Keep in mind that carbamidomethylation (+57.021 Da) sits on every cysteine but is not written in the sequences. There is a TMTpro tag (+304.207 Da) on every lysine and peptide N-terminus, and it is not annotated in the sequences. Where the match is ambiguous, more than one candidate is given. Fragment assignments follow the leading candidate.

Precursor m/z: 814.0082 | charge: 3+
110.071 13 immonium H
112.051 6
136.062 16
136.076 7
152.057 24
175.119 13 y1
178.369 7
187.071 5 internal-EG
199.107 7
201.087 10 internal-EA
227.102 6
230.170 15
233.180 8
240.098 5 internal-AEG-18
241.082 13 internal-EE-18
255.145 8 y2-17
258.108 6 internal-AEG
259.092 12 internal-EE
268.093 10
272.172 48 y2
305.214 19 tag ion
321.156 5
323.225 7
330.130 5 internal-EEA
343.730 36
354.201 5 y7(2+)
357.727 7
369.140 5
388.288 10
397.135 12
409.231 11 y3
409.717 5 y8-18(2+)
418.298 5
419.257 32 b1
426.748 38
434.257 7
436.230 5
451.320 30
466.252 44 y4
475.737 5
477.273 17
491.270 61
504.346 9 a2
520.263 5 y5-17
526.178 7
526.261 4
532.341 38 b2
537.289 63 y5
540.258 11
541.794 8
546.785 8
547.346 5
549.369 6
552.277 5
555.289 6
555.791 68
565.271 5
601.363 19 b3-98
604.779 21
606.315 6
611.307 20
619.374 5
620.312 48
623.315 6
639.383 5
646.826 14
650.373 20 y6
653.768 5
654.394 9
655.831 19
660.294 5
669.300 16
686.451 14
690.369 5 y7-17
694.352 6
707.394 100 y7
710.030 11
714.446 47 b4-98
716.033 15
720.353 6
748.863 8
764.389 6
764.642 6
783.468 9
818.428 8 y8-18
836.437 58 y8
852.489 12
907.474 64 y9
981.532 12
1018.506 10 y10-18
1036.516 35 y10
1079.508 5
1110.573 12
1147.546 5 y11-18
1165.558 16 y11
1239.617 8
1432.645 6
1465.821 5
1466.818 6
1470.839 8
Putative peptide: NIS(ph)LS(ph)S(ph)EEEAEGLAGHPR (fair)

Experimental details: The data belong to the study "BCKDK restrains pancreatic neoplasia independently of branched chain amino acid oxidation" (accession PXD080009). The sample comes from Mus musculus. Conditions of this sample: material: pancreas tissue; extract: phosphopeptide enrichment (Fe-NTA). Peptides were produced with trypsin as the protease. Fragmentation was carried out by HCD, with Orbitrap Fusion Lumos as the instrument.